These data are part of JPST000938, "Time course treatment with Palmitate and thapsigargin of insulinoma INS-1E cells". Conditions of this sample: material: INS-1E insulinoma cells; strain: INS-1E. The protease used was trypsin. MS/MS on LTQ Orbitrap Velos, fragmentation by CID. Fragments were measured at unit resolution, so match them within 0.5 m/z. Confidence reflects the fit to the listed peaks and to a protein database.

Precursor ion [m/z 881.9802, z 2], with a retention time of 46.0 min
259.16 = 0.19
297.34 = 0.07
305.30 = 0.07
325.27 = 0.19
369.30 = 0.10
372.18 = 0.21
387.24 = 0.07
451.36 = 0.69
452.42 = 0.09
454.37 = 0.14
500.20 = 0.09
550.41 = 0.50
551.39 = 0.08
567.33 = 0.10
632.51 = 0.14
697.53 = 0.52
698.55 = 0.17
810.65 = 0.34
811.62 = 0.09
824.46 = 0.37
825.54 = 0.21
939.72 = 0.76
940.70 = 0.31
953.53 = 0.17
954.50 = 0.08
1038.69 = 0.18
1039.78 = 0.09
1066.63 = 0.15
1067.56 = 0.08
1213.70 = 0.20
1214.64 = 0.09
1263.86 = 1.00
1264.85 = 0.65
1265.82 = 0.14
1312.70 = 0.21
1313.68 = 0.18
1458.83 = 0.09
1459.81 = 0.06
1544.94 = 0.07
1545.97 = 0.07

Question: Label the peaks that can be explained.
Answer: 1263.86 -> y8, 939.72 -> y5, 451.36 -> y1, 1264.85 -> y8 13C, 697.53 -> y3, 550.41 -> y2, 824.46 -> b7, 810.65 -> y4, 940.70 -> y5 13C, 1312.70 -> b11, 372.18 -> b3, 1213.70 -> b10, 1038.69 -> y6, 1313.68 -> b11 13C, 953.53 -> b8, 698.55 -> y3 13C, 1066.63 -> b9, 632.51 -> y8 2+, 1039.78 -> y6 13C, 811.62 -> y4 13C, 500.20 -> b4, 452.42 -> y1 13C, 1214.64 -> b10 13C, 551.39 -> y2 13C, 1067.56 -> b9 13C, 954.50 -> b8 13C

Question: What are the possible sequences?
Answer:
1) [+42.0106]-AEEQPQVELFVK[+304.2054], confident

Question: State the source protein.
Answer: Chloride intracellular channel protein 1 (Clic1, Q6MG61, Rattus norvegicus), residues 2 to 13.

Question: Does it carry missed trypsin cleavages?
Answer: No missed sites.

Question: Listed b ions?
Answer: b3, b4, b7, b8, b9, b10 and b11.